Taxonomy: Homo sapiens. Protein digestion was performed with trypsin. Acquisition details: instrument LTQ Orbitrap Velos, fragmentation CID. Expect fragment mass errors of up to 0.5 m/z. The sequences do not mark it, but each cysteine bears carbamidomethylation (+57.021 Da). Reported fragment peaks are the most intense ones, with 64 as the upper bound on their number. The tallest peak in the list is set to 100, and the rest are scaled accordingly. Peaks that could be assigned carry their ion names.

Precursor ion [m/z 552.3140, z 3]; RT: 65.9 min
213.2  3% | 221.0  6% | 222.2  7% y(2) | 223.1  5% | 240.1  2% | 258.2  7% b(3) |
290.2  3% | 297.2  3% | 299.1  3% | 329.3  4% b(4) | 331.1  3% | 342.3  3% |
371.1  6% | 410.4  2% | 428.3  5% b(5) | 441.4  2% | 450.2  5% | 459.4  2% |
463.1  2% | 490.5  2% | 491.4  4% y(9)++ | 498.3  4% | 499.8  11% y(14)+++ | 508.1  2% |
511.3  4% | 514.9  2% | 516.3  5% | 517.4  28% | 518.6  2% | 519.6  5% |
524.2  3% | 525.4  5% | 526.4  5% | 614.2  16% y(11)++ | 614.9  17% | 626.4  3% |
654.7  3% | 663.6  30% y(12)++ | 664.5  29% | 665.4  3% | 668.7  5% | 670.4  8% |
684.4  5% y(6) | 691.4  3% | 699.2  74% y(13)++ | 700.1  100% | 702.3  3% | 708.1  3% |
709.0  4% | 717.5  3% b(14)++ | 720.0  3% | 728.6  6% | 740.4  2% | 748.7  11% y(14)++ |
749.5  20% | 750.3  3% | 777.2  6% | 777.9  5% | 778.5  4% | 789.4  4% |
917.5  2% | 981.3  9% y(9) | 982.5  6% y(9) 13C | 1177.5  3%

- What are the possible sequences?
  1. TGVAVNK(+4)PAEFTVDAK(+4) (0.99)

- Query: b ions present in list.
  b3, b4, b5 and b14.

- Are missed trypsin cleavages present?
  There are none.

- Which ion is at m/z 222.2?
  The signal at m/z 222.2 corresponds to y(2), namely the last 2 residues (AK), charge 1+.

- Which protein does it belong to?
  Filamin-A (FLNA, P21333), residues 685 to 700.